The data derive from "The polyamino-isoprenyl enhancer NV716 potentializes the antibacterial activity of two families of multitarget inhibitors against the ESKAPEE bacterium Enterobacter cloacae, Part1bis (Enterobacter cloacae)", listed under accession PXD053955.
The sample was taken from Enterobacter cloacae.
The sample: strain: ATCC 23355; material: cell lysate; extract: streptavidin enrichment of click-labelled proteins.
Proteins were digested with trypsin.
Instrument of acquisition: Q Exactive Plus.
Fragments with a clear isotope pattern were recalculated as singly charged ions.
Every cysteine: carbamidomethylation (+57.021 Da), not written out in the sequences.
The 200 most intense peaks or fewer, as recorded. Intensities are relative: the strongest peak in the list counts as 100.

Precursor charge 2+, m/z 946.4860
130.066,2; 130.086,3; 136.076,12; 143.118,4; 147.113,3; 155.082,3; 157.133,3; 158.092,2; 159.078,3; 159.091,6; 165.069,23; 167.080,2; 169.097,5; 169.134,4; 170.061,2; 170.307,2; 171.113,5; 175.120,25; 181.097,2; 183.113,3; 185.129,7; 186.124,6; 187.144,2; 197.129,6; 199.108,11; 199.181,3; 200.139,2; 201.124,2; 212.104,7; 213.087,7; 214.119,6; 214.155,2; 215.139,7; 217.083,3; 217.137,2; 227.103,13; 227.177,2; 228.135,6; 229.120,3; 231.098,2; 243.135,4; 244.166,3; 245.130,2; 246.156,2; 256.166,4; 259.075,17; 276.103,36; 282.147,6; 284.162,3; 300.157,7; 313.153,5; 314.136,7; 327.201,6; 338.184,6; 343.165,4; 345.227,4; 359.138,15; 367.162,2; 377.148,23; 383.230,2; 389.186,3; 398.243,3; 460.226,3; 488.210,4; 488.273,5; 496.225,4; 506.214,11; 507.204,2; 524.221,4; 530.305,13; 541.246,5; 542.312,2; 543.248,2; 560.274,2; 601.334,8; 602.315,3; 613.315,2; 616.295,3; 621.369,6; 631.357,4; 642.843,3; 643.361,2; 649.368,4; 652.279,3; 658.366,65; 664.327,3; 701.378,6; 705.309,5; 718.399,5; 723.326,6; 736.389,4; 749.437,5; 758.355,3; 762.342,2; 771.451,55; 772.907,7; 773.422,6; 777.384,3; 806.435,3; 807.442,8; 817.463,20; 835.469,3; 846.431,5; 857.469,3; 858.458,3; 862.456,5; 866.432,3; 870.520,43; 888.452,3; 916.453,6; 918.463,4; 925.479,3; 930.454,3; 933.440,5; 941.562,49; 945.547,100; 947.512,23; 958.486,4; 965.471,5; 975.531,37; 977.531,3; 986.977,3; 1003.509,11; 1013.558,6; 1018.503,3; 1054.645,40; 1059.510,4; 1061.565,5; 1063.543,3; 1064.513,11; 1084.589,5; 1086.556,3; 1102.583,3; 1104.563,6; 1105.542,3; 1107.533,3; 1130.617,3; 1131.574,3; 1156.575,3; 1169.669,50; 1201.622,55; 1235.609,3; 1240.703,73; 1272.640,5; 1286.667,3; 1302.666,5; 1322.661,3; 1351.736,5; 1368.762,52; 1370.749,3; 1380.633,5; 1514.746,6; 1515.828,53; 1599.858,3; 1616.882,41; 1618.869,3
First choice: M(+15.99)QTFQADLAVIGAGGAGLR
Match probability: 0.99
Intensity explained: 51%; Bond coverage: 13 of 18; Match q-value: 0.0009; Order taken from the database: M1-Q2, G12-A13, G14-A16, G17-L18
Identified fragments: 175.12 is y1+, 345.23 is y3+, 530.31 is y6+, 658.37 is y8+, 771.45 is y9+, 870.52 is y10+, 941.56 is y11+, 1054.65 is y12+, 1169.67 is y13+, 1240.70 is y14+, 1368.76 is y15+, 1515.83 is y16+, 1616.88 is y17+, 276.10 is b2+, 377.15 is b3+, 524.22 is b4+, 652.28 is b5+, 723.33 is b6+, 158.09 is y1-NH3+, 1351.74 is y15-NH3+, 1599.86 is y17-NH3+, 212.10 is b2-CH4SO+, 259.08 is b2-NH3+, 313.15 is b3-CH4SO+, 359.14 is b3-H2O+, 460.23 is b4-CH4SO+, 506.21 is b4-H2O+, 705.31 is b6-H2O+, 496.23 is a4+, 143.12 is AV-CO internal, 157.13 is LA-CO internal, 171.11 is AV internal, 185.13 is LA internal, 201.12 is DL-CO internal, 229.12 is DL internal, 300.16 is ADL internal